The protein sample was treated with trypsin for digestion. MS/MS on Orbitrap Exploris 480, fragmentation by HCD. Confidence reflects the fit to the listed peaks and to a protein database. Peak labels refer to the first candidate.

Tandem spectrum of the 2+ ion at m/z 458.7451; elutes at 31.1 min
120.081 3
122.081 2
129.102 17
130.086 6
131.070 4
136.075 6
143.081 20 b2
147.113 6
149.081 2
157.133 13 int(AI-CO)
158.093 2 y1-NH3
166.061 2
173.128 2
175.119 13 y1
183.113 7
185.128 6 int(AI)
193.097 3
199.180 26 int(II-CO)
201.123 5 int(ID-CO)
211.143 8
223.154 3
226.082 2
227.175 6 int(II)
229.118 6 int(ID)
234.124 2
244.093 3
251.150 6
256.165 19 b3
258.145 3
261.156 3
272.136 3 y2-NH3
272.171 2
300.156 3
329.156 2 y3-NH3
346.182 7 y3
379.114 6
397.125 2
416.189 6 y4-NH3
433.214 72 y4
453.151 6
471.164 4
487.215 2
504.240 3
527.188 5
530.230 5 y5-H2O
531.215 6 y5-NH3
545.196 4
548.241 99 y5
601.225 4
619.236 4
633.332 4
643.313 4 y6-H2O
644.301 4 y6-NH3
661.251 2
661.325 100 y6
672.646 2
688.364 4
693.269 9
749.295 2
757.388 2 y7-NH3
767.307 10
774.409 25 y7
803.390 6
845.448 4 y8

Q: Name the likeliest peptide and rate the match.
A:
  AAIIDSGNR, 0.99

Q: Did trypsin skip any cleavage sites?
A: Zero missed sites.

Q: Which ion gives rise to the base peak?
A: The peak at m/z 661.325 is assigned to y6, which represents the last 6 residues (IDSGNR), charge 1+.